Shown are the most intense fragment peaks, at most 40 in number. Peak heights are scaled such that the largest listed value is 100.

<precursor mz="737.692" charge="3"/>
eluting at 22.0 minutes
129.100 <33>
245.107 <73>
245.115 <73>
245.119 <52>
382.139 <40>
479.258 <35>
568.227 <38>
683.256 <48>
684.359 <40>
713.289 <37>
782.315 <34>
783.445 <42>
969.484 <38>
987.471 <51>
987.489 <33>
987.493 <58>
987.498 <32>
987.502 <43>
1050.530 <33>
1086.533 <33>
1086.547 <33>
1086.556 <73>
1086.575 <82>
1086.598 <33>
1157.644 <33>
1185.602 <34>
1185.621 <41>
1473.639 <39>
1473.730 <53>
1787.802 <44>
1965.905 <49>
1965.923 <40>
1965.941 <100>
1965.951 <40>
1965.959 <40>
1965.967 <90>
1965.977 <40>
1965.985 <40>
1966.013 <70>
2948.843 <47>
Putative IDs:
1) ISRTPEVTCVVVDVSHEDPE | 90%
PTMs: none
Intensity explained: 19%
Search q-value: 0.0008
Measured neutral mass: 2210.054 Da
Residues the ladder does not order: I1-E6, T8-C9, V12-D18, P19-E20
Peaks accounted for: [(1086.56, "b10"), (245.12, "y2"), (987.49, "b9"), (783.45, "b7"), (1185.62, "b11"), (684.36, "b6"), (969.48, "b9-H2O")]

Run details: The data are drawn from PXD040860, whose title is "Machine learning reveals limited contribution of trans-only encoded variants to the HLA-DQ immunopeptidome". Biological source: Homo sapiens. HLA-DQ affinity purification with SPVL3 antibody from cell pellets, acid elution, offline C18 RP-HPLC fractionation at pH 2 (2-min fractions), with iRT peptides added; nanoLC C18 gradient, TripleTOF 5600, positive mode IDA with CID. Conditions of this sample: run type: fraction series; strain: IHW09052; material: HLA-homozygous B lymphoblastoid cells; medium: RPMI with 15% fetal bovine serum and sodium pyruvate; extract: HLA-DQ-bound peptides (SPVL3 antibody affinity eluate); fraction: RP-HPLC fraction 22. No protease digestion was performed before the peptides were measured. Measurements were performed with TripleTOF 5600 as the instrument.